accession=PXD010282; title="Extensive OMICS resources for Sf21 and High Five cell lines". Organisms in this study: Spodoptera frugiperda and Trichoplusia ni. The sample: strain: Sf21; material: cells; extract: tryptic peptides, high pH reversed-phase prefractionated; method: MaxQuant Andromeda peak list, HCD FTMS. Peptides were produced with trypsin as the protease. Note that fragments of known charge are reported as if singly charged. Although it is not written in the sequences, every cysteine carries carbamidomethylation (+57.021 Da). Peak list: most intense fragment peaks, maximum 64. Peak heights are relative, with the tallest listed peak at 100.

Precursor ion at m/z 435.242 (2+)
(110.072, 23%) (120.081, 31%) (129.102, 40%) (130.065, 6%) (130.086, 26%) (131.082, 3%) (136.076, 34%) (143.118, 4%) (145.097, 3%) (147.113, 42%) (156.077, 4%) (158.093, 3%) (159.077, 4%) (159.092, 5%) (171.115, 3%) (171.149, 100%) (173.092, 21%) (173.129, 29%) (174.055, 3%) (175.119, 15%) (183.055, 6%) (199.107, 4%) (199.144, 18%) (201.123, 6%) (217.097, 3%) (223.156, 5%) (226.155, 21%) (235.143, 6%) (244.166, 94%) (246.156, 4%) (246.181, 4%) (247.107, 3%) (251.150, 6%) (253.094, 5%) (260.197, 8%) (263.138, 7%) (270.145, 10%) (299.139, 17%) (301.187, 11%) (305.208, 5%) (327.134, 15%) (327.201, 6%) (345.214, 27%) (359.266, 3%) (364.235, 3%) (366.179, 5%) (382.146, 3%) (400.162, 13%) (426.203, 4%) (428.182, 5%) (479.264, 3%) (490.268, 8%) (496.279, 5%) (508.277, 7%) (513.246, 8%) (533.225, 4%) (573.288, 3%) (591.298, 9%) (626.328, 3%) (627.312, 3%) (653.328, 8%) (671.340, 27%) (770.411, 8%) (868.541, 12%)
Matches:
1) VVYYTPK (0.99)
Formula: C43H64N8O11; Monoisotopic mass: 868.4695 Da; Explained intensity: 63%; Bond coverage: 6 of 6; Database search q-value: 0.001; Observed mass: 868.469 Da
Labelled peaks:
y_1-H2O 129.102
y_1-NH3 130.086
imm(Y) 136.076
y_1 147.113
int(TP-CO) 171.115
a_2 171.149
int(TP) 199.107
b_2 199.144
y_2-H2O 226.155
int(VY-CO) 235.143
y_2 244.166
int(VY) 263.138
int(YY-CO) 299.139
int(YY) 327.134
y_3-H2O 327.201
y_3 345.214
int(VYY) 426.203
int(YYT) 428.182
y_4-H2O 490.268
y_4 508.277
y_5-H2O 653.328
y_5 671.340
y_6 770.411